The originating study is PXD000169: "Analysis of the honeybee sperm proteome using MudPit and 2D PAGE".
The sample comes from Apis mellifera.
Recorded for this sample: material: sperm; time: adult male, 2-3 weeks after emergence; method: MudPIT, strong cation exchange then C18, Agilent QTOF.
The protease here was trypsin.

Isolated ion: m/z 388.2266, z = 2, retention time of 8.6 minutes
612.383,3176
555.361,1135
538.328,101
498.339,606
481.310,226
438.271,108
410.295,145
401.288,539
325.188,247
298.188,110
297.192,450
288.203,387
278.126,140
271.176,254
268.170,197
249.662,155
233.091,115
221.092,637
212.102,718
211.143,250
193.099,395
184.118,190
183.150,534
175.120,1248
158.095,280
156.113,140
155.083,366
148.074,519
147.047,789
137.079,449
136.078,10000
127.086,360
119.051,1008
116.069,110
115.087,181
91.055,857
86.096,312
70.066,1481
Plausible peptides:
1) YGGPLLR [0.99]
Mods: none
Elemental formula: C36H58N10O9
Measured neutral mass: 774.439 Da
Peptide ends: one end was not made by the enzyme
Residues the ladder does not order: none
Fragment assignments: 175.120 = y1, 288.203 = y2, 401.288 = y3, 498.339 = y4, 555.361 = y5, 612.383 = y6, 221.092 = b2, 158.095 = y1-NH3, 271.176 = y2-NH3, 481.310 = y4-NH3, 193.099 = a2, 127.086 = int GP-CO, 155.083 = int GP, 183.150 = int PL-CO, 211.143 = int PL, 212.102 = int GGP, 268.170 = int GPL, 325.188 = int GGPL, 70.066 = immonium P, 86.096 = immonium L/I, 136.078 = immonium Y, 137.079 = immonium Y 13C